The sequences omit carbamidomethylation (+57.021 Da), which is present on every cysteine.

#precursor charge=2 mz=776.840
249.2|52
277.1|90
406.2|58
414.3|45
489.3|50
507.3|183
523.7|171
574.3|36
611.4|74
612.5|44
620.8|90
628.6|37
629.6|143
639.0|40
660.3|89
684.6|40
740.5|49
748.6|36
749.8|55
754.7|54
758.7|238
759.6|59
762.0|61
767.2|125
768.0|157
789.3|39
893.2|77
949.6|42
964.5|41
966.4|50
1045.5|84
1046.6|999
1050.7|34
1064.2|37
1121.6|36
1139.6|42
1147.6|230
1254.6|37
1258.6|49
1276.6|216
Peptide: FEETPCEFVDGSK[+8.0142]
Estimated probability: 99%
Other candidates: n/a
PTMs: a heavy SILAC label on K13; Share of listed intensity explained: 67%; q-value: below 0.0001; Source protein: Uncharacterized protein (CNH36_10560, A0AAP2JV11); Protein positions: 17-29; Neutral mass: 1551.665 Da
Ion assignments:
249.2|52 a2
277.1|90 b2
406.2|58 b3
414.3|45 y4
489.3|50 b4-H2O
507.3|183 b4
523.7|171 y9++
574.3|36 y10++
611.4|74 n/a
612.5|44 n/a
620.8|90 n/a
628.6|37 n/a
629.6|143 n/a
639.0|40 y11++
660.3|89 y6
684.6|40 n/a
740.5|49 n/a
748.6|36 n/a
749.8|55 n/a
754.7|54 n/a
758.7|238 n/a
759.6|59 n/a
762.0|61 n/a
767.2|125 n/a
768.0|157 precursor-H2O++
789.3|39 y7
893.2|77 b7
949.6|42 y8
964.5|41 n/a
966.4|50 n/a
1045.5|84 n/a
1046.6|999 y9
1050.7|34 n/a
1064.2|37 n/a
1121.6|36 b9-H2O
1139.6|42 b9
1147.6|230 y10
1254.6|37 b10
1258.6|49 y11-H2O
1276.6|216 y11

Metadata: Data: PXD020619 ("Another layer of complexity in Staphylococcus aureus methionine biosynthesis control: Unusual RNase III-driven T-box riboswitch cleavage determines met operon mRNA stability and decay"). The sample was sourced from Staphylococcus aureus subsp. aureus str. Newman. Cleaved with trypsin. Peptide fragmentation: CID. Fragment tolerance: 0.5 m/z.